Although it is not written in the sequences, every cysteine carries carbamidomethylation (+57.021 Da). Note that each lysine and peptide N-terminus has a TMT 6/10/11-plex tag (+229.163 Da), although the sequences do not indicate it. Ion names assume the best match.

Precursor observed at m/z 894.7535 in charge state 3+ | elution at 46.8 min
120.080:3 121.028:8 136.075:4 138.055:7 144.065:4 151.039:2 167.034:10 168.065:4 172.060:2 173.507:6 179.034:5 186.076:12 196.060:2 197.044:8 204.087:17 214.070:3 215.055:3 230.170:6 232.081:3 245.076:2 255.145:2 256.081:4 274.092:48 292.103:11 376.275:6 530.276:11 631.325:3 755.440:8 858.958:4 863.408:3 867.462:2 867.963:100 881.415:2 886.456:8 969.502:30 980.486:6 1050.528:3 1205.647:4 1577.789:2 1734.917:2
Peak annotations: no ion series assigned
Call: no confident match
Measured neutral mass: 2681.239 Da

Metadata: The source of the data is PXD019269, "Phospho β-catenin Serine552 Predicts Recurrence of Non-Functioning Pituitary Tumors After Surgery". Sample: Homo sapiens. The sample: material: pituitary tumour tissue; clinical group: non-functioning pituitary tumour; extract: TiO2 phosphopeptide enrichment; tmt channels: non-invasive/non-recurrent (126), invasive (127, 129), recurrent (130); fraction: bRPLC fraction 10. Proteolysis was carried out with trypsin. Instrument and fragmentation method: LTQ Orbitrap, HCD.